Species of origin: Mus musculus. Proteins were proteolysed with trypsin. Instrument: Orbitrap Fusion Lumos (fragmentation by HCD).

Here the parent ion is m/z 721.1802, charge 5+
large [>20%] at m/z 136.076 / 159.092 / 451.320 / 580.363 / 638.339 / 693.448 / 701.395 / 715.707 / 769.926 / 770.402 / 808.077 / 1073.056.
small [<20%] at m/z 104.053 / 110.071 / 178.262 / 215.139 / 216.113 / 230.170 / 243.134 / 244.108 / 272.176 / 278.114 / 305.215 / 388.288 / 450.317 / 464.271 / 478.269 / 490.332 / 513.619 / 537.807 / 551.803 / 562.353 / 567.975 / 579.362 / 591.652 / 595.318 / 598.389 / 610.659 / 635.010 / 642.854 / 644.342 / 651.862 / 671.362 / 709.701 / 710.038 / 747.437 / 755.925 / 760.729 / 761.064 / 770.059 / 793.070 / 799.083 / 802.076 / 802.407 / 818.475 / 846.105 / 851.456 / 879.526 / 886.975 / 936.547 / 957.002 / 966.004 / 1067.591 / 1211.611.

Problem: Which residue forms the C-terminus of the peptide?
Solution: Lysine [K].

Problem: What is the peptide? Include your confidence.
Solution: GK(tmtpro)QEAHFSLVHYAGTVDYNIMGWLEK(tmtpro) (99%)

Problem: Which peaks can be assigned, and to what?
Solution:
m/z 104.05: Imm-M
m/z 110.07: Imm-H
m/z 136.08: Imm-Y
m/z 159.09: Imm-W
m/z 215.14: internal-LE-28
m/z 216.11: internal-GW-28
m/z 243.13: internal-LE
m/z 244.11: internal-GW
m/z 278.11: internal-YN
m/z 305.22: cleaved tag
m/z 451.32: y1
m/z 478.27: b6(2+)
m/z 490.33: b2
m/z 513.62: b11(3+)
m/z 551.80: b7(2+)
m/z 562.35: y2-18
m/z 567.98: b12(3+)
m/z 580.36: y2
m/z 591.65: b13(3+)
m/z 595.32: b8(2+)
m/z 610.66: b14(3+)
m/z 642.85: b9-18(2+)
m/z 644.34: b15(3+)
m/z 651.86: b9(2+)
m/z 693.45: y3
m/z 701.40: b10(2+)
m/z 715.71: b17(3+)
m/z 747.44: b4
m/z 769.93: b11(2+)
m/z 770.06: b18(3+)
m/z 808.08: b19(3+)
m/z 818.48: b5
m/z 851.46: b12(2+)
m/z 879.53: y4
m/z 886.98: b13(2+)
m/z 936.55: y5
m/z 957.00: b15-18(2+)
m/z 966.00: b15(2+)
m/z 1067.59: y6
m/z 1073.06: b17(2+)
m/z 1211.61: b19(2+)

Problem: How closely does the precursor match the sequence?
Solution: The theoretical m/z is 721.1810, which gives an error of -1.1 ppm.

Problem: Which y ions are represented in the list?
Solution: y1, y2, y3, y4, y5 and y6.